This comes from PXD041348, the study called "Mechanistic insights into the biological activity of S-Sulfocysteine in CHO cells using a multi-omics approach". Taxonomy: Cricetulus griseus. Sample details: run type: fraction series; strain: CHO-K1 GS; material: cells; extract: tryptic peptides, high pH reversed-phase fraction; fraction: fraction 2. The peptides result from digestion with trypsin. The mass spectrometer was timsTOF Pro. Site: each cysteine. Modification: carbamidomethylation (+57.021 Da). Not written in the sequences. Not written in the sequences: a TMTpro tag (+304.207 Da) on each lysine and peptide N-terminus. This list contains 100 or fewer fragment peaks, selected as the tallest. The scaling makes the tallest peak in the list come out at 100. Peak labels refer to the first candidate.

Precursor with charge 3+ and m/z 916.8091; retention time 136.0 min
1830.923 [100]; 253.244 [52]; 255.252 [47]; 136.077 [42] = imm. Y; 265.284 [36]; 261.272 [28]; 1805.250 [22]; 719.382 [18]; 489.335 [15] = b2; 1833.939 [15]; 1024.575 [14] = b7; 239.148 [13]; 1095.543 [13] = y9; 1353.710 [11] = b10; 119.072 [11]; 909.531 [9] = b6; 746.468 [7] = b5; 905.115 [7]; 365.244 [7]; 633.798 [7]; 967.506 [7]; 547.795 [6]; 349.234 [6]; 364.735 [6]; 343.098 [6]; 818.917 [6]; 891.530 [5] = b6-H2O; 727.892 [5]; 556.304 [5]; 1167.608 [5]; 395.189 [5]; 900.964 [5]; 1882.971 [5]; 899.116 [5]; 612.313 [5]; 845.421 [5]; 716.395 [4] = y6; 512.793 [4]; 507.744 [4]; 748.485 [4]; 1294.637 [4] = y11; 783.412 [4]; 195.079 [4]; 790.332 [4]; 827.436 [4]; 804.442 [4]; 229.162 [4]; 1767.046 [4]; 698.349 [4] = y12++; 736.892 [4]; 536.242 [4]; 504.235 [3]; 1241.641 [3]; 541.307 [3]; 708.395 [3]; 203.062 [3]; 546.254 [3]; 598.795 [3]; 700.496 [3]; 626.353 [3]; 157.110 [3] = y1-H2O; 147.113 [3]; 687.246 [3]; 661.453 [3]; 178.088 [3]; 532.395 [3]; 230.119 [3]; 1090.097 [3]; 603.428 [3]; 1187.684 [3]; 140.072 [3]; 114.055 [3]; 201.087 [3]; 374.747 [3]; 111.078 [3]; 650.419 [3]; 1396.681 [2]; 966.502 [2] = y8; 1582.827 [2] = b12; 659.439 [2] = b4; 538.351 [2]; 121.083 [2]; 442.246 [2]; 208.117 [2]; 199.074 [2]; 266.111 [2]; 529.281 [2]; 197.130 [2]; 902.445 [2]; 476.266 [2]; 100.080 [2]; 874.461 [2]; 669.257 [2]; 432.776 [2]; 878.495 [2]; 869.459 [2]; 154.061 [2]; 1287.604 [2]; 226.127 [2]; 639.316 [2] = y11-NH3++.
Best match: AILGSYDSELTQAEYSAQLTQR, probability 99%
Calculated monoisotopic mass: 2747.3938 Da | Error: +4.2 ppm | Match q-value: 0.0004 | Order not shown by the fragments: A1-I2, L3-G4, S8-L10, Y15-S16, A17-R22